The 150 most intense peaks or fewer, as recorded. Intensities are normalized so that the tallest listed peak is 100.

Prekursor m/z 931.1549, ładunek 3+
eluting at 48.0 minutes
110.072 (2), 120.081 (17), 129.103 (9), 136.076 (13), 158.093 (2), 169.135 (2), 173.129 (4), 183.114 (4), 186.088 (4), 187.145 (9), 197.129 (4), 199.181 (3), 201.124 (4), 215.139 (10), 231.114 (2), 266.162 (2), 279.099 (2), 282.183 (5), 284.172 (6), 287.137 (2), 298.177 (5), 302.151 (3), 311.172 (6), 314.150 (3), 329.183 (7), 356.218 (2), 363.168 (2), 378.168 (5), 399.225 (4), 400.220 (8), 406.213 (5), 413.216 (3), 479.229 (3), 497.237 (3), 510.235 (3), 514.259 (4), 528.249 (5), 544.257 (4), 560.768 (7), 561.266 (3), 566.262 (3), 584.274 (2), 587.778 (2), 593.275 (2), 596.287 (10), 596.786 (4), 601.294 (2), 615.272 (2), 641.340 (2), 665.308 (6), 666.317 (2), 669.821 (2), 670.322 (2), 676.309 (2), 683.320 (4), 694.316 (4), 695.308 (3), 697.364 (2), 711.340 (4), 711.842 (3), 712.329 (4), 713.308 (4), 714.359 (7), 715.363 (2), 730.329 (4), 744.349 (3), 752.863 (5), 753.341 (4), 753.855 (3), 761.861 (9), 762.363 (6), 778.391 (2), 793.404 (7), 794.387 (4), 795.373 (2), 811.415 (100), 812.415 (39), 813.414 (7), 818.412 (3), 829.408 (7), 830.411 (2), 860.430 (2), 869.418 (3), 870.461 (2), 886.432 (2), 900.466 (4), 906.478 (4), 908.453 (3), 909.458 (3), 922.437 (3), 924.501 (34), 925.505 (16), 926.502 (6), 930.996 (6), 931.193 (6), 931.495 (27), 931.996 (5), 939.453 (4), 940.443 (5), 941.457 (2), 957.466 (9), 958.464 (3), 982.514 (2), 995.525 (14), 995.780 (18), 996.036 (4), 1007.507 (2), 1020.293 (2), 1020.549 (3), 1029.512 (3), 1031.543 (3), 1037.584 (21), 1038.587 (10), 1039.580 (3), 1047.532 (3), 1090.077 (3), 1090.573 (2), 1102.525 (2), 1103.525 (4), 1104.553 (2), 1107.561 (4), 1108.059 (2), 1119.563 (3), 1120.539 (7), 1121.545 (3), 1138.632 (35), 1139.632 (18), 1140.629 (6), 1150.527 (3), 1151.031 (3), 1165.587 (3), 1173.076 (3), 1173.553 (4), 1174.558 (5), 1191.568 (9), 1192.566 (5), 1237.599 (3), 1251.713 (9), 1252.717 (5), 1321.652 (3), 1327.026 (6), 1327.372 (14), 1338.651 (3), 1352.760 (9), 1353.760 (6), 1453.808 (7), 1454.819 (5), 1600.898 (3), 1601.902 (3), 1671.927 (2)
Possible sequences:
  LTNANSEVGAYAFTTLTIIPGLMEHK (99%)
Calculated mass: 2790.4262 Da; Precursor error: +6.0 ppm; Bonds covered: 22 of 25; Source protein: GTP1/OBG family:ATP/GTP-binding site motif A (P-loop):TGS domain:Small GTP-binding protein domain (MMP1443, Q6LXA9); Organism: Methanococcus maripaludis; Neutral mass: 2790.443 Da
Fragment assignments:
ion	m/z
y2	284.172
y3	413.216
y4	544.257
y6	714.359
y7	811.415
y7^2+	406.213
y8	924.501
y9	1037.584
y10	1138.632
y11	1251.713
y12	1352.760
y13	1453.808
y14	1600.898
y15	1671.927
y19^2+	1031.543
b2	215.139
b3	329.183
b4	400.220
b5	514.259
b6	601.294
b7	730.329
b8	829.408
b9	886.432
b10	957.466
b11	1120.539
b12	1191.568
b13	1338.651
y1-18	129.103
y2-18	266.162
y7-18	793.404
y7-17	794.387
y8-18	906.478
y9-17	1020.549
b2-18	197.129
b3-18	311.172
b5-17	497.237
b6-17	584.274
b7-18	712.329
b7-17	713.308
b10-18	939.453
b10-17	940.443
b11-18	1102.525
b12-18	1173.553
b12-17	1174.558
a2	187.145
NA-28 internal	158.093
NA internal	186.088
TNA internal	287.137
GAYA internal	363.168
PGLME internal	528.249
PGLMEH internal	665.308
immonium H	110.072
immonium F	120.081
immonium Y	136.076
PGLMEH internal iso1	666.317
y6 iso1	715.363
y7 iso1	812.415
y7 iso2	813.414
b8 iso1	830.411
y8 iso1	925.505
y8 iso2	926.502
b10 iso1	958.464
y9 iso1	1038.587
b11 iso1	1121.545
y10 iso1	1139.632
y10 iso2	1140.629
b12 iso1	1192.566
y11 iso1	1252.717
y12 iso1	1353.760
y13 iso1	1454.819
y14 iso1	1601.902

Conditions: Organisms in this study: Nitratidesulfovibrio vulgaris str. Hildenborough and Methanococcus maripaludis S2. The sample: treatment: monoculture; material: whole cells; medium: CCMA medium, anaerobic, 37 °C; time: stationary phase. Protease: trypsin. Instrument = Orbitrap Exploris 480; fragmentation = HCD.